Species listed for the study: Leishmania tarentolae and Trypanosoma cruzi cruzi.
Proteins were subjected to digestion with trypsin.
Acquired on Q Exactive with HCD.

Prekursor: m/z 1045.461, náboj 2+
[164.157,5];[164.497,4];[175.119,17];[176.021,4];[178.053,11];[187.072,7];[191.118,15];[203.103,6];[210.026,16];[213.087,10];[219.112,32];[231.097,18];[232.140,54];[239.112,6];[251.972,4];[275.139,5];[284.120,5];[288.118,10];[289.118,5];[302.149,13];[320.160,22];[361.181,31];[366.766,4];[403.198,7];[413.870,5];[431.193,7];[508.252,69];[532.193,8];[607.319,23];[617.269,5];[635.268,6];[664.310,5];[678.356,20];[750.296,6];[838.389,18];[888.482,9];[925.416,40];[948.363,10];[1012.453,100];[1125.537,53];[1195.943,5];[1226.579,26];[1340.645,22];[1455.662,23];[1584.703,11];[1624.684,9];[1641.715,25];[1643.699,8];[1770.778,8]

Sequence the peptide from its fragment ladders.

At charge 2+, a precursor m/z of 1045.461 gives a neutral mass of 2088.907 Da.

y series (read from the C-terminus; start 19.018, water plus a proton):
y1 175.119: +156.101 = R
y2 232.140: +57.021 = G
y3 361.181: +129.041 = E
y4 508.252: +147.071 = F
y5 607.319: +99.067 = V
y6 678.356: +71.037 = A
y7 838.389: +160.033 = C(+57.02)
y8 925.416: +87.027 = S
y9 1012.453: +87.037 = S
y10 1125.537: +113.084 = L/I
y11 1226.579: +101.042 = T
y13 1455.662: +229.083 = possibly D + N (order not shown)
y14 1584.703: +129.041 = E
y15 1641.715: +57.012 = G
y16 1770.778: +129.063 = E
From the last y ion to the whole peptide (MH+): 319.14 = unidentified residues

b-ion series, N-terminus onward, starting at 1.007 (a proton):
b2 219.112: +218.105 = possibly A + F (order not shown)
b3 320.160: +101.048 = T
b(n) 635.268: +315.108 = possibly E + W (order not shown)
b(n) 750.296: +115.028 = D

b 750.296 plus y 1226.579 differs from the neutral mass plus two protons by 114.05 = N

Partial sequence: [gap 218.105]TEGEDNTLSSC(+57.02)AVFEGR. Leu and Ile weigh the same, so both are written L.

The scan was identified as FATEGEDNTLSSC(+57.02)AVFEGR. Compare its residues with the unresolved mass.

The gap of 218.105 is FA, calculated 218.106.
Total: 2088.906 Da calculated, 2088.907 Da from the precursor.

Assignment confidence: 99%
Peak identities: y9 1012.453, y4 508.252, y2 232.140, y10 1125.537, y8 925.416, b2 219.112, y3 361.181, y11 1226.579, y15 1641.715, y5 607.319, y13 1455.662, b3 320.160, y6 678.356, y7 838.389, internal-TE 231.097, y1 175.119, a2 191.118, b3-H2O 302.149, y14 1584.703, internal-TEG 288.118, internal-TE-H2O 213.087, b9-NH3 948.363, y15-NH3 1624.684, y16 1770.778, internal-EG 187.072, b4-H2O 431.193, b7 750.296, b6 635.268, internal-TE-CO 203.103